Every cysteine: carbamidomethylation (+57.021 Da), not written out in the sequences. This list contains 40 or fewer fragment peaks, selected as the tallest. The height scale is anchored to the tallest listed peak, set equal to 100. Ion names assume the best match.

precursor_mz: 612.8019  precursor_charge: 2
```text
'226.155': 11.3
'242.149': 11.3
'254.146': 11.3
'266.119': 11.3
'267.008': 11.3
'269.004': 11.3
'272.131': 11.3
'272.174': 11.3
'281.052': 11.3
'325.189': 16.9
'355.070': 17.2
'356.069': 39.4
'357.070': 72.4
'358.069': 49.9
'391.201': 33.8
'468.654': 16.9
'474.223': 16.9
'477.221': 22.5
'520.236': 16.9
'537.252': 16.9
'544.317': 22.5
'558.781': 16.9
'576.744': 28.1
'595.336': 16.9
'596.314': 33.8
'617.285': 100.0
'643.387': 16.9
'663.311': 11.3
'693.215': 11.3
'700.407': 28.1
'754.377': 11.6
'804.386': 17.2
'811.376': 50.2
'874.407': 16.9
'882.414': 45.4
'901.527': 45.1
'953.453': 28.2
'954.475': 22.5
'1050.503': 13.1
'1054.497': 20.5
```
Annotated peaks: 391.20 is y3, 520.24 is y4, 617.29 is y5, 811.38 is y7, 882.41 is y8, 953.45 is y9, 477.22 is y9^2+, 1054.50 is y10, 1050.50 is b11, 254.15 is b3-H2O, 325.19 is b4-H2O
Match: GLTAAGHPESER
Estimated confidence: 99%
Lower-ranked matches: nothing close
Formula: C50H81N17O19
Mass error: -0.2 ppm
Matched intensity: 37%
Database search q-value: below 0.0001
Measured neutral mass: 1223.589 Da
Order not shown by the fragments: G1-L2, G6-H7, S10-E11

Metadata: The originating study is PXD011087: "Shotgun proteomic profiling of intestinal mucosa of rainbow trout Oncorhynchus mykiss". Organism of origin: Oncorhynchus mykiss. Conditions of this sample: material: posterior intestinal mucosa; treatment: mock exposure (sterile tryptic soya broth); time: 3 days post exposure; extract: FASP tryptic digest. Digestion: trypsin. Mass spectrometer used: TripleTOF 5600.